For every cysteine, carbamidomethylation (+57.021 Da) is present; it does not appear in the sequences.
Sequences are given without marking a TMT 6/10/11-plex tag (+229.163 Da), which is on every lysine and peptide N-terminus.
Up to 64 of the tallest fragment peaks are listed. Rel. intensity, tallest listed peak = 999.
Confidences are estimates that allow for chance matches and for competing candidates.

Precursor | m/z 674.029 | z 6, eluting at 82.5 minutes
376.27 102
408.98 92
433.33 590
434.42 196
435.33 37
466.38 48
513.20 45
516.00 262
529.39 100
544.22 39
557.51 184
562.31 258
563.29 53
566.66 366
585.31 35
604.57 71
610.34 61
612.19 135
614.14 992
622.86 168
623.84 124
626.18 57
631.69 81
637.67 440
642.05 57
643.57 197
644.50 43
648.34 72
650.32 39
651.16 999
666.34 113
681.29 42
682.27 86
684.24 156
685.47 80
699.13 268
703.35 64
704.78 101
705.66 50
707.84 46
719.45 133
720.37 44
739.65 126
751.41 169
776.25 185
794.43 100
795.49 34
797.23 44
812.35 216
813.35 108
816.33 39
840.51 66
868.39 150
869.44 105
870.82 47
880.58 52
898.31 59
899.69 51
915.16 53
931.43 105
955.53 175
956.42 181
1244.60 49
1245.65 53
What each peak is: 651.16 [y11++], 433.33 [y2], 516.00 [b8++], 562.31 [y3], 434.42 [y2 isotope], 931.43 [b7], 376.27 [y1], 703.35 [b5], 563.29 [y3 isotope], 1244.60 [b10], 816.33 [b6]
Best candidate: GEETGIDVTLPTGEVTVPGVSGDVSLPEIATGGLEGK
Certainty: good
Formula: C170[13C]8H294N40[15N]2O63; Protein match: Neuroblast differentiation-associated protein AHNAK (AHNAK, Q09666); Residues: 446-482; Precursor neutral mass: 4038.130 Da

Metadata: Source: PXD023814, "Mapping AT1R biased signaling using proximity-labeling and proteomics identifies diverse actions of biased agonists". The biological source of the sample is Homo sapiens. Experimental condition: material: cells (streptavidin-enriched proximity-labeled proteins); genotype: doxycycline-inducible AT1R-APEX overexpression; extract: biotin-streptavidin enrichment; method: TMT multiplexed labeling, Orbitrap. The protease here was trypsin. Peptides were fragmented with CID. Fragment m/z values are accurate only to about 0.5.